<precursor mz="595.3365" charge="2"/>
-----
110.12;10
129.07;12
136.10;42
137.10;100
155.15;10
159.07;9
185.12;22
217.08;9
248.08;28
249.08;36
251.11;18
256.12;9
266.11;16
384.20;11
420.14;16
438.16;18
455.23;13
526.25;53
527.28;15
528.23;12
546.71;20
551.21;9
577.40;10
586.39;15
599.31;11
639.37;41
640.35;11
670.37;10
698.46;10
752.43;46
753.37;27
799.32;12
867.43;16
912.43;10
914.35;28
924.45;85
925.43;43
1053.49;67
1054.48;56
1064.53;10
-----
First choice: K[+8.0142]EGDLIAAQAR[+10.0083] [almost certain, 99%]
Modified residues: a heavy SILAC label on K1 and a heavy SILAC label on R11; Molecular formula: C37[13C]12H86N10[15N]6O17; Precursor mass error: +0.2 ppm; Bonds covered: 10 of 10; From protein: Prelamin-A/C (LMNA, P02545); Protein positions: 123-133; Organism: Homo sapiens; Observed mass: 1188.658 Da; Residues the ladder does not order: none
Fragment ions: {"185.12": "y1 +R[+10.0083]", "256.12": "y2 +A", "384.20": "y3 +Q", "455.23": "y4 +A", "526.25": "y5 +A", "639.37": "y6 +I", "752.43": "y7 +L", "867.43": "y8 +D", "924.45": "y9 +G", "1053.49": "y10 +E", "266.11": "b2 +K[+8.0142]E", "438.16": "b4 +GD", "551.21": "b5 +L", "248.08": "b2-H2O", "249.08": "b2-NH3", "420.14": "b4-H2O", "586.39": "prec-H2O^2+", "640.35": "y6 13C", "753.37": "y7 13C", "925.43": "y9 13C", "1054.48": "y10 13C"}

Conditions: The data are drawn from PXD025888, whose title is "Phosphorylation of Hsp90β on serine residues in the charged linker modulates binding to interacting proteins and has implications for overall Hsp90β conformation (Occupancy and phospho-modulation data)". Species: Homo sapiens. Measurements were performed with Orbitrap Fusion as the instrument. Fragment m/z values are accurate only to about 0.5.